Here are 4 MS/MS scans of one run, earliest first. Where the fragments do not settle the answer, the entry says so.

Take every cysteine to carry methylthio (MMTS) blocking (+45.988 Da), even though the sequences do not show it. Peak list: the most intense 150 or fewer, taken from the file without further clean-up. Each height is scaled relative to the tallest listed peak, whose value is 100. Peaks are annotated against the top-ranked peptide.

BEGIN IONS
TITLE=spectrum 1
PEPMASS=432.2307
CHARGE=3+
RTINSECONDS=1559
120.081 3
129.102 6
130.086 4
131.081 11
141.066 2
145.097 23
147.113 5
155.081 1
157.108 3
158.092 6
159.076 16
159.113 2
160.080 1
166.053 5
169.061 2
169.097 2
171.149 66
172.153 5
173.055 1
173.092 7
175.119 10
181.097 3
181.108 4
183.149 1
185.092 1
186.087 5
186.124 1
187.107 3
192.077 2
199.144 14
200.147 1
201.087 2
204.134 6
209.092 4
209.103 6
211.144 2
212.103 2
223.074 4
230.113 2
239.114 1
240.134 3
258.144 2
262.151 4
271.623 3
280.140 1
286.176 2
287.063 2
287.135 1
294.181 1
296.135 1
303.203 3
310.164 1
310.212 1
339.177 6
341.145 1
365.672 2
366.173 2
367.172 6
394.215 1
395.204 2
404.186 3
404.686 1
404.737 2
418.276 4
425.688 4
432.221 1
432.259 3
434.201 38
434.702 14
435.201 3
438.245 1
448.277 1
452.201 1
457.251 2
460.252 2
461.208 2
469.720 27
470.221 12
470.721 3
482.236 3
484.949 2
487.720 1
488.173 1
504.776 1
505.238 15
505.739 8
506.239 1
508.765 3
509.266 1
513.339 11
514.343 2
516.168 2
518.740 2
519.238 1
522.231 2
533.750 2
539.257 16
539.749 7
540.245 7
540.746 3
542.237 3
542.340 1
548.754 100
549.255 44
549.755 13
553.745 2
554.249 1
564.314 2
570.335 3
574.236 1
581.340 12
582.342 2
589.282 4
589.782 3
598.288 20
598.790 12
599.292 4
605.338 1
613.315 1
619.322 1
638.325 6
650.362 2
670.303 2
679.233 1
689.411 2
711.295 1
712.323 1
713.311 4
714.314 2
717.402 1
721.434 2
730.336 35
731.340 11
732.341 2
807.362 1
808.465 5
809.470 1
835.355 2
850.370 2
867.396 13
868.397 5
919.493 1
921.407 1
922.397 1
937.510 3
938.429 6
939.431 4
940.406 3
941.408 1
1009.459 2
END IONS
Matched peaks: 129.102 is y1-18, 130.086 is y1-17, 145.097 is a2, 147.113 is y1, 155.081 is b2-18, 173.092 is b2, 186.124 is y2-18, 187.107 is y2-17, 204.134 is y2, 286.176 is y3-17, 287.135 is b3, 303.203 is y3, 341.145 is b4-17, 404.737 is y8^2+, 460.252 is y9-18^2+, 504.776 is y10^2+, 513.339 is y5, 514.343 is y5 isotope, 721.434 is y7, 808.465 is y8, 809.470 is y8 isotope, 919.493 is y9-18, 937.510 is y9
Assignment: TANAESAHPLVGK 90%
Molecular formula: C55H91N17O19
Mass error: +2.0 ppm
Species: Marchantia polymorpha

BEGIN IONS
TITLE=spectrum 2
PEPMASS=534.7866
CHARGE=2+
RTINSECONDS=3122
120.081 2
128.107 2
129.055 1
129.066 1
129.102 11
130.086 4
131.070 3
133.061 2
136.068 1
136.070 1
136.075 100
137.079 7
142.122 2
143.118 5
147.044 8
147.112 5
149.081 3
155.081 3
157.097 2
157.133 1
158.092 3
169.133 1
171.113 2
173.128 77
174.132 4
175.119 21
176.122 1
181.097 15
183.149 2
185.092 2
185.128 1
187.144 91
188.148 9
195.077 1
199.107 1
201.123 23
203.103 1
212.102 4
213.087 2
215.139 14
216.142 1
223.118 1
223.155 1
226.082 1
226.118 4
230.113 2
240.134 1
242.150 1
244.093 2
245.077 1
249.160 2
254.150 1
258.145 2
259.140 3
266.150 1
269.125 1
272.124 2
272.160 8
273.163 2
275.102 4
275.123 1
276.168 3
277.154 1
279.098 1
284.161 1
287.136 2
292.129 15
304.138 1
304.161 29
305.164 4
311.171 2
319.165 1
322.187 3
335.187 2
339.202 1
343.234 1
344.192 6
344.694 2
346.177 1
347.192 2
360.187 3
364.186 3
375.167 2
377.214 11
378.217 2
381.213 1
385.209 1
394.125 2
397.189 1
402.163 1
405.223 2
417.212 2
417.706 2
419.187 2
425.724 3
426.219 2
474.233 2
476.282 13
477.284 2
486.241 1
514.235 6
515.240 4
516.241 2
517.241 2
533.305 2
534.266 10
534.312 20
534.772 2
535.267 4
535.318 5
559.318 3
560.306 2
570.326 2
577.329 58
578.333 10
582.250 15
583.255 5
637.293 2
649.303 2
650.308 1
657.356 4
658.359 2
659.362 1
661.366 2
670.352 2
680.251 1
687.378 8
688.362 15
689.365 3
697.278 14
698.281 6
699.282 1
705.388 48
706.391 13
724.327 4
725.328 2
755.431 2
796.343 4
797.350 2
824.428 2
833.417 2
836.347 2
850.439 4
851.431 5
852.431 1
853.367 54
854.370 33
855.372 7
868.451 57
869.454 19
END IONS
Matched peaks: 136.075 is imm(Y), 137.079 is imm(Y) isotope, 158.092 is y1-17, 173.128 is a2, 174.132 is a2 isotope, 175.119 is y1, 176.122 is y1 isotope, 185.092 is int. TT-18, 201.123 is b2, 203.103 is int. TT, 212.102 is int. QT-18, 230.113 is int. QT, 249.160 is int. LY-28, 259.140 is y2-17, 276.168 is y2, 277.154 is int. LY, 292.129 is int. YQ, 344.192 is y6-18^2+, 344.694 is y6-18^2+ isotope, 346.177 is b3-18, 360.187 is y3-17, 364.186 is b3, 377.214 is y3, 378.217 is y3 isotope, 425.724 is y7-18^2+, 426.219 is y7-17^2+, 474.233 is b4-18, 476.282 is y4, 477.284 is y4 isotope, 559.318 is y5-18, 560.306 is y5-17, 577.329 is y5, 578.333 is y5 isotope, 687.378 is y6-18, 688.362 is y6-17, 689.365 is y6-17 isotope, 705.388 is y6, 706.391 is y6 isotope, 850.439 is y7-18, 851.431 is y7-17, 852.431 is y7-17 isotope, 868.451 is y7, 869.454 is y7 isotope
Assignment: SLYQTVTTR 99%
Molecular formula: C46H77N13O16
Mass error: -2.3 ppm
Species: Marchantia polymorpha

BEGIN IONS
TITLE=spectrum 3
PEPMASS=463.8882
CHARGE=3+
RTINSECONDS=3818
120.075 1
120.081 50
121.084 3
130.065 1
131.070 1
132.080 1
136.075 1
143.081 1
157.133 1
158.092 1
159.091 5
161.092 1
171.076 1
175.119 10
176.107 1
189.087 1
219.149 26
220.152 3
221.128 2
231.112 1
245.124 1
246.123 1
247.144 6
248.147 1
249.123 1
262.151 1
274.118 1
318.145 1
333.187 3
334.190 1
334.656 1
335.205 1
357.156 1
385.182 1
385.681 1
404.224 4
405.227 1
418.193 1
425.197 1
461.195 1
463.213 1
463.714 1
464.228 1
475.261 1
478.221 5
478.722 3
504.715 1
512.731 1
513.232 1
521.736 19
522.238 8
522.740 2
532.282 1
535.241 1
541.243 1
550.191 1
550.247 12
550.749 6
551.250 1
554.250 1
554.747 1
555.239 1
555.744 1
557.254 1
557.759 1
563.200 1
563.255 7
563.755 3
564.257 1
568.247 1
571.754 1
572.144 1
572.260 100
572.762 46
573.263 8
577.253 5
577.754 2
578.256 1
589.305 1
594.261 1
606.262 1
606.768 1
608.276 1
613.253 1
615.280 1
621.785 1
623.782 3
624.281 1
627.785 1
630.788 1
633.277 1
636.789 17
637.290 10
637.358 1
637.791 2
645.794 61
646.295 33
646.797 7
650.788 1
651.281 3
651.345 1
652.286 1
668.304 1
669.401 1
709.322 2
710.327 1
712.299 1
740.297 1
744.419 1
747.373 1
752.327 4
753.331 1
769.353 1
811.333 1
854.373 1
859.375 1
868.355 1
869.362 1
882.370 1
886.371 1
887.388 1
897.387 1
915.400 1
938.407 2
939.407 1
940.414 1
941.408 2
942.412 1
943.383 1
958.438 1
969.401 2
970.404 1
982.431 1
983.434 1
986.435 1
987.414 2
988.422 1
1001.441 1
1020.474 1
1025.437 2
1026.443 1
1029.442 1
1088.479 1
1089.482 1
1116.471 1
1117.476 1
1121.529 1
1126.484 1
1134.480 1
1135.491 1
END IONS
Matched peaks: 120.081 is imm(F), 121.084 is imm(F) isotope, 136.075 is imm(Y), 158.092 is y1-17, 175.119 is y1, 219.149 is a2, 220.152 is a2 isotope, 247.144 is b2, 248.147 is b2 isotope, 334.656 is y5^2+, 385.182 is y6^2+, 385.681 is y6^2+ isotope, 563.255 is y9-18^2+, 563.755 is y9-18^2+ isotope, 564.257 is y9-18^2+ 2nd isotope, 572.260 is y9^2+, 572.762 is y9^2+ isotope, 573.263 is y9^2+ 2nd isotope, 608.276 is b10^2+, 636.789 is y10-18^2+, 637.290 is y10-18^2+ isotope, 637.791 is y10-18^2+ 2nd isotope, 645.794 is y10^2+, 646.295 is y10^2+ isotope, 646.797 is y10^2+ 2nd isotope, 651.281 is y5-17, 652.286 is y5-17 isotope, 668.304 is y5, 752.327 is y6-17, 753.331 is y6-17 isotope, 769.353 is y6, 1126.484 is y9-17
Assignment: VFMSRTESNYR 50%; or something else 50%

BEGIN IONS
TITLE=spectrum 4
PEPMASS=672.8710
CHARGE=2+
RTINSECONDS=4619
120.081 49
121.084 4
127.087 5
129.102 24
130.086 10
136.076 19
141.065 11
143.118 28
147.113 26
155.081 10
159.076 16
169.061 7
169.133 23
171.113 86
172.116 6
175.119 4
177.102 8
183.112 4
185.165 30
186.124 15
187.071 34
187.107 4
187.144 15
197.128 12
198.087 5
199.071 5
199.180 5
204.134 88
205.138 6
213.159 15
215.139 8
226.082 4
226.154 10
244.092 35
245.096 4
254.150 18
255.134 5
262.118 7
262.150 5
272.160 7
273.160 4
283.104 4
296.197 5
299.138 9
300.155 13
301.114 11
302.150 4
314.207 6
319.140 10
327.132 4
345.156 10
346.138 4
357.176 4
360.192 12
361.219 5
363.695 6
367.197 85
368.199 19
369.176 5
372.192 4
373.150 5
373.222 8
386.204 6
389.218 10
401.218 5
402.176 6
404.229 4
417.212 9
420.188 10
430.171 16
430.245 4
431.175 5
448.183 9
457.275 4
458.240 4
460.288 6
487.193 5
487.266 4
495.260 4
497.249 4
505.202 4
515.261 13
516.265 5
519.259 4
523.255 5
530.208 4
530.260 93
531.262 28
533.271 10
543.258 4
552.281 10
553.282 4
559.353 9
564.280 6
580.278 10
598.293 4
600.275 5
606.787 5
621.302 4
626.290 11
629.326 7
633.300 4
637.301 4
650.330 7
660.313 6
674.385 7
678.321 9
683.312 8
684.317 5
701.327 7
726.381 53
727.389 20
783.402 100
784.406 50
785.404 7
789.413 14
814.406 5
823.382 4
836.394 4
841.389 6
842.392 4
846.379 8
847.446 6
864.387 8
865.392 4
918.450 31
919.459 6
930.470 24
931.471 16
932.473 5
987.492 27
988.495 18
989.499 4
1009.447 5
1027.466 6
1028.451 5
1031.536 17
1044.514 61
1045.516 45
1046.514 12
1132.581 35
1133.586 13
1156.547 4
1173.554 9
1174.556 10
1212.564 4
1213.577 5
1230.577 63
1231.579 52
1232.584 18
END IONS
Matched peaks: 175.119 is y1, 185.165 is a2, 213.159 is b2, 262.150 is y2, 296.197 is b3-18, 314.207 is b3, 361.219 is y3, 386.204 is y7-18^2+, 460.288 is y4, 559.353 is y5, 789.413 is y7, 918.450 is y8, 919.459 is y8 isotope, 1031.536 is y9, 1132.581 is y10, 1133.586 is y10 isotope
Assignment: LVTLEDDVVVSR 90%
Molecular formula: C58H101N15O21
Mass error: -1.6 ppm
Species: Marchantia polymorpha
Likely interfering peptide: IGEGGFGPVYYGK (2+), giving 147.113 is y1, 171.113 is b2, 204.134 is y2, 300.155 is b3, 357.176 is b4, 367.197 is y3, 530.260 is y4, 629.326 is y5, 726.381 is y6, 783.402 is y7, 814.406 is b9, 930.470 is y8, 987.492 is y9, 1044.514 is y10, 1173.554 is y11, 1230.577 is y12

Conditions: The biological material was derived from Marchantia polymorpha. The proteins were cleaved with trypsin. Instrument: Orbitrap Exploris 480 (fragmentation by HCD).